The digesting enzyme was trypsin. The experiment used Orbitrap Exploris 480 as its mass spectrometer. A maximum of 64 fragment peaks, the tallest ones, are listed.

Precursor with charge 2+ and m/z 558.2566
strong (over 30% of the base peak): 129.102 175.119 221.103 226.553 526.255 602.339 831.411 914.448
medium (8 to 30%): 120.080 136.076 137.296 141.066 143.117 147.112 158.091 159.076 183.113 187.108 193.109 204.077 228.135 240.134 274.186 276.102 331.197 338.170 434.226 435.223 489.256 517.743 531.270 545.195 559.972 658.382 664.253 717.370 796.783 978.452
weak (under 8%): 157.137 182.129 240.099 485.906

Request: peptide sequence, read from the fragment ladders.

The precursor sits at m/z 558.2566 with charge 2+, so the neutral mass is 1114.499 Da.

y series from the C-terminal end, starting value H2O + H+ (19.018):
y1 175.119: +156.101 = R
y3 489.256: +314.137 = tentatively Q + W, order unknown
y4 602.339: +113.083 = L/I
y5 717.370: +115.031 = D
y6 831.411: +114.041 = N
y7 978.452: +147.041 = M(+15.99)
From the last y ion to the intact peptide (MH+): 137.05 = H

Putting the steps together: HM(ox)NDL{314.137}R. This is not a full sequence. Read L as L or I.

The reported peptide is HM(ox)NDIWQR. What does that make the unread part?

- WQ: calculated 314.138, observed 314.137
Whole peptide: calculated 1114.498 Da, measured 1114.499.

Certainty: 99%
Interpreted peaks: 175.119 y1 | 489.256 y3 | 602.339 y4 | 717.370 y5 | 831.411 y6 | 978.452 y7 | 158.091 y1-NH3 | 914.448 y7-CH4SO | 221.103 b2-CH4SO | 526.255 prec-CH4SO(2+)